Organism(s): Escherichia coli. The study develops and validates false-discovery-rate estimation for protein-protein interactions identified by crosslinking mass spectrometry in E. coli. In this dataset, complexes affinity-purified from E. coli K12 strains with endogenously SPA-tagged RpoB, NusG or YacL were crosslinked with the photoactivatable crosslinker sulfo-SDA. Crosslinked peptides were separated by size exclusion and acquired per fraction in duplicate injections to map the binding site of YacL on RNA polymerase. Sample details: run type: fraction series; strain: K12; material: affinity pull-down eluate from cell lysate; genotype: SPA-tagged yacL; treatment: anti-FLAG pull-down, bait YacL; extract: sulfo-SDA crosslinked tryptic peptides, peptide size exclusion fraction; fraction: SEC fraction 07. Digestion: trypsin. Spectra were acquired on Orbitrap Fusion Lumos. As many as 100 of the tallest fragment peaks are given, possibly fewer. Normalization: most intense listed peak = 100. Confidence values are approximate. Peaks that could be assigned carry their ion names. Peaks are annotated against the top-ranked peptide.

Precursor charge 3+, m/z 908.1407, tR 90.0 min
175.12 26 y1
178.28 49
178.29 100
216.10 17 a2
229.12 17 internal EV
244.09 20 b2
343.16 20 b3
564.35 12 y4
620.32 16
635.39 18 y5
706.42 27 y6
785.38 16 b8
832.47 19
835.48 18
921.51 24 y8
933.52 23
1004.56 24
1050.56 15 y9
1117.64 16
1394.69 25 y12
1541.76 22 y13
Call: NEVTGANVLVAIFSEQESQAAYLLR, fairly high
Elemental formula: C120H192N32O40 | Theoretical neutral mass: 2721.3974 Da | Explained intensity: 49% | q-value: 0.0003 | From protein: ATP-dependent Clp protease ATP-binding subunit ClpA (clpA, P0ABI1) | Location: 101-125 | Species: Escherichia coli | Neutral mass: 2721.400 Da | Order not fixed by the main ion series: N1-E2, T4-V8, L9-I12, S14-Q16, S18-Q19, Y22-L24